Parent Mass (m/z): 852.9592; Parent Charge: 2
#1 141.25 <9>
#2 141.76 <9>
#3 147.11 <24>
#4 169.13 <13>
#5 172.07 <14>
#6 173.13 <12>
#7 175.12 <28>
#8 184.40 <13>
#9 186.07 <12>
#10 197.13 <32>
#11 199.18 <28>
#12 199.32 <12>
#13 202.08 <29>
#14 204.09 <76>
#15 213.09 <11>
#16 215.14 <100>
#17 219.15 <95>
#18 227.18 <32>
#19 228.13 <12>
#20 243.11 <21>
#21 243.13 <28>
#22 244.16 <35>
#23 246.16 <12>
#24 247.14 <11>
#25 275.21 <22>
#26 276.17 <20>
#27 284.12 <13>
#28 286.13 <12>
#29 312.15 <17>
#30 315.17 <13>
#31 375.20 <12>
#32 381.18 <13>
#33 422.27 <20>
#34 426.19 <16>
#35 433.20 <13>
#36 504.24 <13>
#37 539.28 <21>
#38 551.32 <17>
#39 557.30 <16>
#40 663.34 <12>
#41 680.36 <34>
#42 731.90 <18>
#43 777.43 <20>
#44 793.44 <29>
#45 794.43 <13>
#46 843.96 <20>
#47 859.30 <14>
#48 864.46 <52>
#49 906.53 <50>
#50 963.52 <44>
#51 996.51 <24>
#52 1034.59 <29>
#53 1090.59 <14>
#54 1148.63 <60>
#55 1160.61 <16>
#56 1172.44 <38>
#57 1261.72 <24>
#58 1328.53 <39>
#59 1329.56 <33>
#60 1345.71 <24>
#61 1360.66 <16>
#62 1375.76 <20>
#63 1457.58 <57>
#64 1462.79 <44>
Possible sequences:
- EISNLNQLIEEFKK, probability 99%
Modified residues: none; Elemental formula: C76H125N19O25; Calculated monoisotopic mass: 1703.9094 Da; Precursor error: -3.3 ppm; Intensity explained: 38%; Bonds covered: 12 of 13; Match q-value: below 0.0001; Observed mass: 1703.904 Da
Matched peaks: 147.11 (y1); 215.14 (a2); 243.13 (b2); 275.21 (y2); 312.15 (b3-H2O); 315.17 (internal-ISN); 422.27 (y3); 426.19 (b4-H2O); 539.28 (b5-H2O); 551.32 (y4); 557.30 (b5); 663.34 (y5-NH3); 680.36 (y5); 731.90 (y12^2+); 793.44 (y6); 843.96 (p-H2O^2+); 906.53 (y7); 1034.59 (y8); 1148.63 (y9); 1261.72 (y10); 1375.76 (y11); 1462.79 (y12)

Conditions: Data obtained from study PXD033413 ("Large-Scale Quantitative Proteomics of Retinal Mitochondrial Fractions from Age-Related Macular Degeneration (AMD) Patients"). Taxonomy: Homo sapiens. Sample conditions: material: retinal pigment epithelium, organelle-enriched fraction; clinical group: early AMD (Minnesota Grading System stage 2). Digestion enzyme: trypsin. Instrument | Orbitrap Fusion Lumos.